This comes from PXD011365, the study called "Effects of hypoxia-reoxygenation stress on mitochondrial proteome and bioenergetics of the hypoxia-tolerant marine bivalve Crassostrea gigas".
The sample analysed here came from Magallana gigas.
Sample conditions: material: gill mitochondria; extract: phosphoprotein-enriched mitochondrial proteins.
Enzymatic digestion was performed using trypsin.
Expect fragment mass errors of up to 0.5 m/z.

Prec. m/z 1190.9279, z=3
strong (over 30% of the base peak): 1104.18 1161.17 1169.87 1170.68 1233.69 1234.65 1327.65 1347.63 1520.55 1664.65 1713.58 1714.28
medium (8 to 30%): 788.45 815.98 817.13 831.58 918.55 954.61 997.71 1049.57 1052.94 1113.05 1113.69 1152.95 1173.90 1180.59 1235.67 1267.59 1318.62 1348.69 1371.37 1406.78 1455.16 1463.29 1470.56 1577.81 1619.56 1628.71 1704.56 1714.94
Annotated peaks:
y8: 831.58
y9 +S: 918.55
y10 +M: 1049.57
y12 +PS: 1233.69
y13 +N: 1347.63
y15 +ET: 1577.81
y16 +S: 1664.65
y27++: 1470.56
y32+++: 1152.95
b8: 788.45
b15++: 815.98
b18++ +YLS: 997.71
b20++ +ET: 1113.05
b21++ +N: 1169.87
b27++: 1463.29
y12 iso1: 1234.65
y13 iso1: 1348.69
Peptide call: DVFQAAGVPVKFEEIYLSETNPSMSANLDTAVK
Conf.: 0.90
Close rivals: n/a
Chemical formula: C159H248N38O53S; Calculated mass: 3569.7600 Da; Mass error: +0.5 ppm; Intensity explained: 40%; Backbone bonds with an ion: 12 of 32; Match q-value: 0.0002; Precursor neutral mass: 3569.762 Da